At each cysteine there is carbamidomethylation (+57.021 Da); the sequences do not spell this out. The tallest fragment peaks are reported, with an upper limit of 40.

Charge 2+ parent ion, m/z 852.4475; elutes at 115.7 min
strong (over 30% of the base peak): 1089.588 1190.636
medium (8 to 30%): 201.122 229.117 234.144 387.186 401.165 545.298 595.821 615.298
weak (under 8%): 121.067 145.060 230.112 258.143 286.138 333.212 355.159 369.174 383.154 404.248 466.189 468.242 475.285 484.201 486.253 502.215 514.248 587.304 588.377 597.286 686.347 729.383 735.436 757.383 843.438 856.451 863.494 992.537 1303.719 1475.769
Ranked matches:
- DLN[Deamidated]GLTPEQFLAAVSK: confident
Modifications: deamidation on N3 | Calculated mass: 1702.8778 Da | Precursor error: +1.6 ppm | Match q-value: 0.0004 | Order taken from the database: D1-L2, N3-G4, F10-L11, S15-K16
Interpreted peaks:
- 201.122: a2
- 229.117: b2
- 234.144: y2
- 258.143: int(AVS)
- 286.138: int(LN[Deamidated]G)
- 333.212: y3
- 355.159: int(PEQ)
- 383.154: b4-H2O
- 387.186: int(N[Deamidated]GLT)
- 401.165: b4
- 404.248: y4
- 475.285: y5
- 486.253: a5
- 514.248: b5
- 545.298: y10++
- 587.304: y11-NH3++
- 595.821: y11++
- 597.286: b6-H2O
- 615.298: b6
- 686.347: int(PEQFLA)
- 729.383: y14-H2O++
- 735.436: y7
- 843.438: precursor-H2O++
- 863.494: y8
- 992.537: y9
- 1089.588: y10
- 1190.636: y11
- 1303.719: y12
- 1475.769: y14

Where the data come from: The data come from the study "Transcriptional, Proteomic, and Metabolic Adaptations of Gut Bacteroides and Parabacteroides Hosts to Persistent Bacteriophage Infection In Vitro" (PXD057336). Protease used: trypsin. Fragmentation was carried out by HCD, with Orbitrap Exploris 480 as the instrument.